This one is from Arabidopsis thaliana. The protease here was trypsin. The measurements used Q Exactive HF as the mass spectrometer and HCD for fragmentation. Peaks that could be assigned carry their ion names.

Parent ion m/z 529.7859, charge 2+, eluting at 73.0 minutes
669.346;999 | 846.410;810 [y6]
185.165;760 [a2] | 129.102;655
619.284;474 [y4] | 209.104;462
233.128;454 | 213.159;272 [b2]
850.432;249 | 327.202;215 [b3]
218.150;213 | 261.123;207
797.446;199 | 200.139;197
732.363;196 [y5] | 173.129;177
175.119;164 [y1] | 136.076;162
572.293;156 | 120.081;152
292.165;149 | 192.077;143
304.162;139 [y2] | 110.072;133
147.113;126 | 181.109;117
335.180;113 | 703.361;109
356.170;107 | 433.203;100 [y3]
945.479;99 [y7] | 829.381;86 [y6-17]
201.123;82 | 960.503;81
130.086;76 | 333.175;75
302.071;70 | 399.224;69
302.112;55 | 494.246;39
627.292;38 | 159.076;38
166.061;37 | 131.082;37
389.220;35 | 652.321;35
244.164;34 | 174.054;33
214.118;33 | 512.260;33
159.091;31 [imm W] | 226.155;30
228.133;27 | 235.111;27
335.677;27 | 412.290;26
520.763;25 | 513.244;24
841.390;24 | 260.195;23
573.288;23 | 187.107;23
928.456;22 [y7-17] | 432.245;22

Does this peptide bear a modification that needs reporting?
Modifications to report: none.

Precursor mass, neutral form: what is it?
1057.557 Da, where the mass equals 2 times (m/z − 1.00728).

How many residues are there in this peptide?
The peptide has 8 residues.

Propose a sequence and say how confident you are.
LVNIWEER
ID confidence: 0.99

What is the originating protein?
At3g26990 (At3g26990, Q66GK1), residues 108 to 115 (other genes whose proteins hold it: 8).

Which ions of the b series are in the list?
b2 and b3.

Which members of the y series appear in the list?
y1, y2, y3, y4, y5, y6 and y7.